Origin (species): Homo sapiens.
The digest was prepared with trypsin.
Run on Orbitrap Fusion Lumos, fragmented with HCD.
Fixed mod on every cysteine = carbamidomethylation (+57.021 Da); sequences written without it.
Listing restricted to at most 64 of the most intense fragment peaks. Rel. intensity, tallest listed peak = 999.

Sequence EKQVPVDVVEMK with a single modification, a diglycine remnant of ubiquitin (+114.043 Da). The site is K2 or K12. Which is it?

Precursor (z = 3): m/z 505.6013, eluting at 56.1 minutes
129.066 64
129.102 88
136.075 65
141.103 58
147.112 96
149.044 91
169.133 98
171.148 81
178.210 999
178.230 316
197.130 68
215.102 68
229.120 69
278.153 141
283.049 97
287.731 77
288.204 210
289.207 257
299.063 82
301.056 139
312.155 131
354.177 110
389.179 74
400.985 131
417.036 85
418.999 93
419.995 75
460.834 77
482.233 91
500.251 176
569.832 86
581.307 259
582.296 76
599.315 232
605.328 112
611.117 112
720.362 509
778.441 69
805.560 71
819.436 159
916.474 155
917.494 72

Putting the modification on K2 matches b3 at 500.251, b4 at 599.315 and y6 at 720.362; putting it on K12 does not. The modification is on K2: EK[+114.0429]QVPVDVVEMK.

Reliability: firm, 99%
Peak identities: 129.102: y1-H2O, 147.112: y1, 278.153: y2, 312.155: int. PVD, 354.177: b2-H2O, 389.179: y3-H2O, 482.233: b3-H2O, 500.251: b3, 581.307: b4-H2O, 582.296: b4-NH3, 599.315: b4, 605.328: y5, 720.362: y6, 819.436: y7, 916.474: y8